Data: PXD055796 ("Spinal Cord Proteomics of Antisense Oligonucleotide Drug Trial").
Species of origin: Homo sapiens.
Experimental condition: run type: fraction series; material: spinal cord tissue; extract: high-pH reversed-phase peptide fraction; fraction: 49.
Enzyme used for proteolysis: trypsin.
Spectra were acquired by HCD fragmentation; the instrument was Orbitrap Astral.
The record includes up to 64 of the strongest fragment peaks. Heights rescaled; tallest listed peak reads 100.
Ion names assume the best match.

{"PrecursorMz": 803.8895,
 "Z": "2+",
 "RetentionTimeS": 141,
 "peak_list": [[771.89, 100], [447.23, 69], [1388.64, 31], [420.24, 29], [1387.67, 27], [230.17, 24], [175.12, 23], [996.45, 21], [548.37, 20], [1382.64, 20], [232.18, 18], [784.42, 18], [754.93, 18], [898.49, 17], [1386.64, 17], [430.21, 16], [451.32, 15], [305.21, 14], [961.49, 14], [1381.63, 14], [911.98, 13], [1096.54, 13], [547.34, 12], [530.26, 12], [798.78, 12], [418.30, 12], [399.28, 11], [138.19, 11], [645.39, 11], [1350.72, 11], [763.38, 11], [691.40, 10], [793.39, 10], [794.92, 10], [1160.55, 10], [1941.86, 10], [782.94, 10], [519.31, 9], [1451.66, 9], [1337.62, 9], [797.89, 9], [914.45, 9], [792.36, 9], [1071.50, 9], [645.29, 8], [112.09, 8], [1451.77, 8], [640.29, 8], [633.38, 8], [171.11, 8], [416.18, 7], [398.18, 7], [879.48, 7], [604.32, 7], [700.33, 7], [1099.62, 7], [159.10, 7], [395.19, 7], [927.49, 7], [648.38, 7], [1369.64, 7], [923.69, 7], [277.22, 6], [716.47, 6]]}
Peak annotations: 175.12 [y1 +R]; 447.23 [y4 +GTN]; 418.30 [b1 +(+304.21)-I]; 547.34 [b2 +E]; 648.38 [b3 +T]; 898.49 [b5 +SY]; 1160.55 [b7 +M(+15.99)D]; 430.21 [y4-NH3]; 771.89 [precursor-CH4SO^2]; 112.09 [immonium R-NH3]; 305.21 [whole tag]
Possible peptides: {"(+304.21)-IETSYM(+15.99)DGTNR": "99%"}
Modified residues: a TMTpro tag on the N-terminus and oxidation on M6
Chemical formula: C60[13C]7H108N16[15N]2O25S
Precursor mass error: +0.9 ppm
From protein: Nidogen-1 (NID1, P14543)
Location: 1090-1100
Residues the ladder does not order: S4-Y5, M6-D7, G8-N10